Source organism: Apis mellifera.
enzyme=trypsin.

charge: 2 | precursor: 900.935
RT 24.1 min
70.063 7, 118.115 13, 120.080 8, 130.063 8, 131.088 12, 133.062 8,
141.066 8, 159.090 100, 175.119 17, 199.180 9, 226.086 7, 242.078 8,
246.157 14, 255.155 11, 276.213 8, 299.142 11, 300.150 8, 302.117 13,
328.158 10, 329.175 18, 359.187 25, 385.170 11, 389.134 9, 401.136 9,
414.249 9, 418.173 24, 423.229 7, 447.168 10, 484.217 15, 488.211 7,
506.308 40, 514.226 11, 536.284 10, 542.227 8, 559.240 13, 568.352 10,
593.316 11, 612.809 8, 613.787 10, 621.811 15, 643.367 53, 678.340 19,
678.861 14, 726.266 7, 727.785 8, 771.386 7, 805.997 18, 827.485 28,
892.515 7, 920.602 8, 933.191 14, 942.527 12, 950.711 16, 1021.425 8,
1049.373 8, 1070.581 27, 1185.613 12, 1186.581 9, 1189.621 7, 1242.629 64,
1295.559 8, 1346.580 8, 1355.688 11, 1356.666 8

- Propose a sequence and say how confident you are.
  GSDWLGDQDAIHFLAR (prob. 0.99)

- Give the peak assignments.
  120.080: imm. F | 159.090: imm. W | 175.119: y1 | 242.078: b3-H2O | 246.157: y2 | 300.150: int DAI | 302.117: int DW | 506.308: y4 | 559.240: b5 | 593.316: y10^2+ | 612.809: y11-H2O^2+ | 621.811: y11^2+ | 643.367: y5 | 678.340: y12^2+ | 771.386: y13^2+ | 827.485: y7 | 942.527: y8 | 1070.581: y9 | 1185.613: y10 | 1242.629: y11 | 1295.559: b12 | 1355.688: y12

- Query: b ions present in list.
  b5 and b12.